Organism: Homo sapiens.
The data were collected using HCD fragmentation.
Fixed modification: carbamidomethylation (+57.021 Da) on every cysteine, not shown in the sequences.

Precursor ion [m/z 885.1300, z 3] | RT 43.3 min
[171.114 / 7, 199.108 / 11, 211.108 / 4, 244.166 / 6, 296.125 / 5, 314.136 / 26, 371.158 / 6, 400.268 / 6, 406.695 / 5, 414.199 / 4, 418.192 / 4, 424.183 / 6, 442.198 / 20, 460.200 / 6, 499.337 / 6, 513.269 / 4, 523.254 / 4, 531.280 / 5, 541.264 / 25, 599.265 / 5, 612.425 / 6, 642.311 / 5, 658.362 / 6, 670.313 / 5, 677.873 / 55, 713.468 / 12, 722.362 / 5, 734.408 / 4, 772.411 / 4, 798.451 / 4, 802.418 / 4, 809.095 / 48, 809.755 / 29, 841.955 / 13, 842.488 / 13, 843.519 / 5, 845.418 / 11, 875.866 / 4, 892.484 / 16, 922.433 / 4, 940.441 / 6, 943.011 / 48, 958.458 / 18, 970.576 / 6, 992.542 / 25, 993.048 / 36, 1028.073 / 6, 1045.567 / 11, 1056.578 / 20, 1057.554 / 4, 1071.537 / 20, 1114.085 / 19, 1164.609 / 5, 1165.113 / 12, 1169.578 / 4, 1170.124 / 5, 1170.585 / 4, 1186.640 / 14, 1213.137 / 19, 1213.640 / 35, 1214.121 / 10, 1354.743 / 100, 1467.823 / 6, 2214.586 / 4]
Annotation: [(244.166, "y2"), (400.268, "y3"), (499.337, "y4"), (612.425, "y5"), (713.468, "y6"), (970.576, "y8"), (1186.640, "y10"), (1354.743, "y12"), (677.873, "y12++"), (1467.823, "y13"), (734.408, "y13++"), (798.451, "y14++"), (841.955, "y15++"), (892.484, "y16++"), (943.011, "y17++"), (992.542, "y18++"), (1028.073, "y19++"), (1056.578, "y20++"), (1114.085, "y21++"), (1164.609, "y22++"), (1213.137, "y23++"), (809.095, "y23+++"), (599.265, "b6"), (670.313, "b7"), (211.108, "b2-H2O"), (642.311, "a7"), (171.114, "int(AV)"), (199.108, "int(PT)"), (296.125, "int(PTD-H2O)"), (314.136, "int(PTD)"), (371.158, "int(PTDG)"), (418.192, "int(TTSQ)"), (442.198, "int(PTDGA)"), (541.264, "int(PTDGAV)"), (993.048, "y18++ 13C"), (1165.113, "y22++ 13C"), (1213.640, "y23++ 13C")]
ID: [+42.0106]-SVPTDGAVTTSQIPASEQETLVRPK
Estimated confidence: 0.99
Lower-ranked matches: nothing close
Modified residues: acetylation on the N-terminus; Chemical formula: C113H189N31O42; Mass error: +2.8 ppm; Intensity explained: 76%; Cleavages seen: 19 of 24; Source protein: E3 ubiquitin-protein ligase Mdm2 (MDM2, Q00987); Species: Homo sapiens; Precursor neutral mass: 2652.368 Da